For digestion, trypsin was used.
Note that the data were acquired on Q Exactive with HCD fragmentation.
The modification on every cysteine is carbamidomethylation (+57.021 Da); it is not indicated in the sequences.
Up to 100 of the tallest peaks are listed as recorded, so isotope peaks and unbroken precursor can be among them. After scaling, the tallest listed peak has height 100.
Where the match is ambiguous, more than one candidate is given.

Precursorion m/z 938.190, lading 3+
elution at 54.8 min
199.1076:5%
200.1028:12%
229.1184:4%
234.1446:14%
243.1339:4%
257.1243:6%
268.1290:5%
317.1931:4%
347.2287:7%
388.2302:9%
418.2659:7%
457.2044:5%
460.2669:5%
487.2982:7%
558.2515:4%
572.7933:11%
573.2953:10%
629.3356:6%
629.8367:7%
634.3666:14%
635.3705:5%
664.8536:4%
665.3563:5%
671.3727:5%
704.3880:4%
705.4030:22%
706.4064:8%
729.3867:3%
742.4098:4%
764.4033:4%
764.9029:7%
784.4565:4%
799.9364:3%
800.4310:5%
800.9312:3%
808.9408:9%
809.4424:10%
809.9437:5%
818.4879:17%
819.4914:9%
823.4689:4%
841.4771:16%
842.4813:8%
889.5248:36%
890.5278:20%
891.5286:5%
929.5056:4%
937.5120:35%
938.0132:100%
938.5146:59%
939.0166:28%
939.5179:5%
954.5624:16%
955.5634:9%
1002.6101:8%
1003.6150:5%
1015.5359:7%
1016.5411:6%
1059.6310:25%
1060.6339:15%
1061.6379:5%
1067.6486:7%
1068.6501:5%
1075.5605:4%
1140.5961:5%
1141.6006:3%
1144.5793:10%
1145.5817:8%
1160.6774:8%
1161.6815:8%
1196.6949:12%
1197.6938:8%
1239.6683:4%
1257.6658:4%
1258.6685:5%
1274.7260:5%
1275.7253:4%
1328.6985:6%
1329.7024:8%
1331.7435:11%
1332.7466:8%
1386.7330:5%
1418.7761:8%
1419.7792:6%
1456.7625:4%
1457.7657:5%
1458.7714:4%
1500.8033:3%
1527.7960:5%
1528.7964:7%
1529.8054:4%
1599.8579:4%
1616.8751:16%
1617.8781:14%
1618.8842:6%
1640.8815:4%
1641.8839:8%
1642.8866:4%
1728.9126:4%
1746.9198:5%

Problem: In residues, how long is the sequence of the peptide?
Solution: Residue count: 28.

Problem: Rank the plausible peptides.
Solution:
- GIINKDTVIIEPTSGNTGIALAFVAAAR	firm

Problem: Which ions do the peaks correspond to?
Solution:
- 199.1076: PT internal
- 243.1339: IE internal
- 317.1931: y(3)
- 388.2302: y(4)
- 457.2044: PTSGN internal
- 487.2982: y(5)
- 558.2515: PTSGNT internal
- 634.3666: y(6)
- 635.3705: y(6) M+1
- 705.4030: y(7)
- 706.4064: y(7) M+1
- 742.4098: b(7)
- 799.9364: y(17)-H2O++
- 800.4310: y(17)-NH3++
- 800.9312: y(17)-NH3++ M+1
- 808.9408: y(17)++
- 809.4424: y(17)++ M+1
- 809.9437: y(17)++ M+2
- 818.4879: y(8)
- 819.4914: y(8) M+1
- 823.4689: b(8)-H2O
- 841.4771: b(8)
- 842.4813: b(8) M+1
- 889.5248: y(9)
- 890.5278: y(9) M+1
- 891.5286: y(9) M+2
- 954.5624: b(9)
- 955.5634: b(9) M+1
- 1002.6101: y(10)
- 1003.6150: y(10) M+1
- 1059.6310: y(11)
- 1060.6339: y(11) M+1
- 1061.6379: y(11) M+2
- 1067.6486: b(10)
- 1068.6501: b(10) M+1
- 1160.6774: y(12)
- 1161.6815: y(12) M+1
- 1196.6949: b(11)
- 1197.6938: b(11) M+1
- 1274.7260: y(13)
- 1275.7253: y(13) M+1
- 1331.7435: y(14)
- 1332.7466: y(14) M+1
- 1418.7761: y(15)
- 1419.7792: y(15) M+1
- 1599.8579: y(17)-NH3
- 1616.8751: y(17)
- 1617.8781: y(17) M+1
- 1618.8842: y(17) M+2